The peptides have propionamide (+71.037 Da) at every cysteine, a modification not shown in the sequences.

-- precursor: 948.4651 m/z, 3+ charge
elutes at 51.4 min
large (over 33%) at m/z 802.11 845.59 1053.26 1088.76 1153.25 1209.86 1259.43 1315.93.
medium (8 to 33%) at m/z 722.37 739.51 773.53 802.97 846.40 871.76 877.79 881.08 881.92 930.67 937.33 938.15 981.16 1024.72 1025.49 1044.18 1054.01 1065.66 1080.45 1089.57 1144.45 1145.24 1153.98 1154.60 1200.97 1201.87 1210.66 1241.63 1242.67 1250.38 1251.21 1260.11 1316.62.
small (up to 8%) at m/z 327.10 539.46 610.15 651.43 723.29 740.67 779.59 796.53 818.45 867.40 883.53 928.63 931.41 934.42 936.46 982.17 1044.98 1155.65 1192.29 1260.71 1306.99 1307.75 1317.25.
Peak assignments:
818.45,y7
773.53,y14^2
802.11,y15^2 +G
845.59,y16^2 +S
881.08,y17^2 +A
937.33,y18^2 +L
981.16,y19^2 +S
1024.72,y20^2 +S
1053.26,y21^2 +G
1088.76,y22^2 +A
1153.25,y23^2 +E
1209.86,y24^2 +L
1259.43,y25^2 +V
1315.93,y26^2 +L
877.79,y26^3
327.10,b3 +NVL
539.46,b5 +VL
739.51,b7 +EA
796.53,b8 +G
883.53,b9 +S
1154.60,b12 +SLA
1241.63,b13 +S
1316.62,y12-NH3
1044.18,y21-H2O^2
651.43,b6-NH3
722.37,b7-NH3
1065.66,b11-H2O
740.67,b7+i
1155.65,b12+i
1242.67,b13+i
Interpretation: NVLVLEAGSSLASGPDDGNTQGEELDKK 99%
Mods: none | Elemental formula: C118H195N33O48 | Calculated monoisotopic mass: 2842.3832 Da | Precursor mass error: -3.4 ppm | Share of listed intensity explained: 70% | Cleavages seen: 14 of 27 | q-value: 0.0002 | Precursor neutral mass: 2842.373 Da | Residues the ladder does not order: N1-V2, P15-Q21, G22-K28

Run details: The sample: run type: fraction series; organism: Methanosaeta and Candidatus Velamenicoccus archaeovorus (enrichment culture); material: cells; medium: methanogenic medium with limonene as carbon source; extract: 10 000 S pellet (10kS cells); fraction: gel slice 04. Digest: trypsin. Spectra from LTQ Orbitrap Velos, fragmentation method CID. MS2 resolution: low (0.5 m/z tolerance).